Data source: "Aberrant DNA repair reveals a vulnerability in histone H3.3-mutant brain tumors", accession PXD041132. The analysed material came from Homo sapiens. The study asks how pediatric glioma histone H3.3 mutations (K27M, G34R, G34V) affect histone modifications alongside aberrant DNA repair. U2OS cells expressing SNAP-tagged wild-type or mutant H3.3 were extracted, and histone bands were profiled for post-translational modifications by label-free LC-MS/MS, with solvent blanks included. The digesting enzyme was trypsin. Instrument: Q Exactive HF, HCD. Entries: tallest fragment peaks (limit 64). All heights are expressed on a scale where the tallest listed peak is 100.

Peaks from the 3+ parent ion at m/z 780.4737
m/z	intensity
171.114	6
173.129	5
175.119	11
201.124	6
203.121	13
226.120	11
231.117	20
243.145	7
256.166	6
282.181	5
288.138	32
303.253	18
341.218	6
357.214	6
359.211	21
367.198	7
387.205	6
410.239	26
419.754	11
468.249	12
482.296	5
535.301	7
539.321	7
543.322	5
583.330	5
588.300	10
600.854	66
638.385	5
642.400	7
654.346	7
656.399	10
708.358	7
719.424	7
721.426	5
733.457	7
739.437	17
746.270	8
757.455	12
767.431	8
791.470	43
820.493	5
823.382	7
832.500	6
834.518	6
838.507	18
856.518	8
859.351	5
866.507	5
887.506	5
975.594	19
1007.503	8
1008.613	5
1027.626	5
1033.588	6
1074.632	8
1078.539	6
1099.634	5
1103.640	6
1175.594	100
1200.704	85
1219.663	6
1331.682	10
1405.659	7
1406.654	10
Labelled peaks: y3 +GYK = 367.20; y4 +T = 468.25; y7 +PII = 791.47; y8 +K[Propionyl] = 975.59; y9 +Q = 1103.64; y10 +P = 1200.70; y10++ = 600.85; b3 +TAK[Propionyl] = 357.21; b6 +SLV = 656.40; b7 +T = 757.46; b8 +V = 856.52; y9-H2O++ = 543.32; b5-H2O = 539.32; b6-H2O = 638.39; b7-H2O = 739.44; b8-H2O = 838.51; b8-H2O++ = 419.75; b10-H2O = 1008.61; int. LG = 171.11; int. SL-CO = 173.13; int. SL = 201.12; int. PQ = 226.12; int. AK[Propionyl] = 256.17; int. K[Propionyl]P = 282.18; int. PQK[Propionyl] = 410.24; int. PIITG = 482.30
Candidate: TAK[Propionyl]SLVTVLGIPQK[Propionyl]PIITGYK - fairly high
Precursor error: +5.0 ppm | Bond coverage: 10 of 20 | Source protein: Cell adhesion molecule 3 (CADM3, Q8N126) | Residues: 119-139 | Species: Homo sapiens | Residues whose order the peaks leave open: T1-K3, S4-V6, L9-I11, P15-I17, G19-K21